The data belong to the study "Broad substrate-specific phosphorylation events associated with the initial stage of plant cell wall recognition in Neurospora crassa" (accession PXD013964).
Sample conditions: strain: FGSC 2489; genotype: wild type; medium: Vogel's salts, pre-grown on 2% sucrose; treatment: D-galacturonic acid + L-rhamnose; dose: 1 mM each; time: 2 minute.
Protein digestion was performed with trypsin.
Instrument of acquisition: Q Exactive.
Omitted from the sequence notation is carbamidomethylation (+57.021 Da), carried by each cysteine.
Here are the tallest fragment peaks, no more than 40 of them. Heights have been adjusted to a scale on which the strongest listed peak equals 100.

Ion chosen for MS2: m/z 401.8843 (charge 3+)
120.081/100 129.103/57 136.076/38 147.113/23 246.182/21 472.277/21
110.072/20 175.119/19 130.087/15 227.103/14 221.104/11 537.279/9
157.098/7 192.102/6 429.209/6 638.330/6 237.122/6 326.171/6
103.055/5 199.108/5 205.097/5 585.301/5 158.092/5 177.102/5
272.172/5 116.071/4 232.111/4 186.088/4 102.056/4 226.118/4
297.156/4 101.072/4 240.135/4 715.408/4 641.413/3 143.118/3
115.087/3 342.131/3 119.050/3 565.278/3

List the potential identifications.
1. FGVGQKDPEVK [99%]

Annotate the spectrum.
y1 = 147.113, y2 = 246.182, y4 = 472.277, y6 = 715.408, b2 = 205.097, y1-H2O = 129.103, y1-NH3 = 130.087, a2 = 177.102, internal-GV = 157.098, internal-GQ-CO = 158.092, internal-GQ = 186.088, internal-PE-CO = 199.108, internal-PE = 227.103, internal-PEV = 326.171, internal-DPE = 342.131, internal-GQKD = 429.209, Q immonium = 101.072, E immonium = 102.056, F immonium = 120.081